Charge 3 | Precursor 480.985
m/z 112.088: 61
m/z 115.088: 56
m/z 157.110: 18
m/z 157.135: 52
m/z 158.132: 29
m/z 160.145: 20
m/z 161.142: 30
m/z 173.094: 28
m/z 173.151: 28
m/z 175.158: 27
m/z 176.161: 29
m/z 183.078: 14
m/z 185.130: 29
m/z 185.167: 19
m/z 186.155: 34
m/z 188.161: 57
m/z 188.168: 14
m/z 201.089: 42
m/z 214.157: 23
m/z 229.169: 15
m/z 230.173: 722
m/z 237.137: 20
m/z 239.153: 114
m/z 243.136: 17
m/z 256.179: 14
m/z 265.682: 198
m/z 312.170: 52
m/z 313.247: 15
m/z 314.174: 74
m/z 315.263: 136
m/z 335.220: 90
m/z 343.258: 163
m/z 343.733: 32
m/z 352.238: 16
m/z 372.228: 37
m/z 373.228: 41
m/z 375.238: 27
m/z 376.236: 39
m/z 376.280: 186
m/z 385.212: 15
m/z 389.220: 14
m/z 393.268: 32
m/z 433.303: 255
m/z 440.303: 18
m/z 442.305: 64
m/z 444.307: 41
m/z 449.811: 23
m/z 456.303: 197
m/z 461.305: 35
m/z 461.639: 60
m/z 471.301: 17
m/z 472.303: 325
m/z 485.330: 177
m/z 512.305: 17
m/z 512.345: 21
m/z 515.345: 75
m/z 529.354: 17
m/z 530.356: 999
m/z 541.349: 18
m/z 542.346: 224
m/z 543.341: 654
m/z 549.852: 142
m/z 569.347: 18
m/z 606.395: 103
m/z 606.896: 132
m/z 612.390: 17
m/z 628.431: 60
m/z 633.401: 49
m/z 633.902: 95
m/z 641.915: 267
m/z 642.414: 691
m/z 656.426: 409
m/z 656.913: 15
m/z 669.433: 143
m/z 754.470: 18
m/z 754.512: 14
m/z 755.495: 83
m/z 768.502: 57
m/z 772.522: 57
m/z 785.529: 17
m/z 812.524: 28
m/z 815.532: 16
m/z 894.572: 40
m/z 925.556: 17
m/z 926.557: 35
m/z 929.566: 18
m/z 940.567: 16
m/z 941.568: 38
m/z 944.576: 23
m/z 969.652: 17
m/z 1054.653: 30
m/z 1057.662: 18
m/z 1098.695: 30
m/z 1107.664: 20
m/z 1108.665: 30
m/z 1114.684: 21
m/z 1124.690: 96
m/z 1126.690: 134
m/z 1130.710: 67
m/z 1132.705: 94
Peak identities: imm R-NH3 = 112.088, int. AI-CO = 157.135, int. EA-CO = 173.094, int. EA-H2O = 183.078, int. AI = 185.130, int. EA = 201.089, intact tag = 230.173, int. VR = 256.179, y3++ = 265.682, int. EAI = 314.174, a1 = 315.263, y4-NH3++ = 335.220, b1 = 343.258, y4++ = 343.733, y1 = 376.280, y5++ = 393.268, y2 = 433.303, int. AIVR = 440.303, a2 = 444.307, y6++ = 449.811, b6++ = 456.303, b2 = 472.303, y7++ = 485.330, y3-H2O = 512.345, a3 = 515.345, y3 = 530.356, b3 = 543.341, y8++ = 549.852, a4 = 628.431, b4 = 656.426, y4-NH3 = 669.433, b5 = 755.495, y5-NH3 = 768.502, y5 = 785.529, b6-NH3 = 894.572, y7 = 969.652, y8 = 1098.695
Likeliest peptide: [TMT6plex]-IEAIVRPGK[TMT6plex]
Probability: 99%
PTMs: a TMT 6/10/11-plex tag on the N-terminus and a TMT 6/10/11-plex tag on K9; From protein: Nitrogen regulatory protein P-II (Dhaf_1065, B8FZQ1); Residues: 4-12; Protein's organism: Desulfitobacterium hafniense; Order not shown by the fragments: none

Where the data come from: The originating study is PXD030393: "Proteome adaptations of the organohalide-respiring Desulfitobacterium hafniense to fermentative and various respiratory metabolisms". This sample is of Desulfitobacterium hafniense DCB-2 origin. Conditions of this sample: strain: DCB-2; material: cells; extract: OFF-Gel peptide fraction; fraction: 12. Protease: trypsin. Fragmentation: HCD; instrument: Orbitrap Fusion Lumos.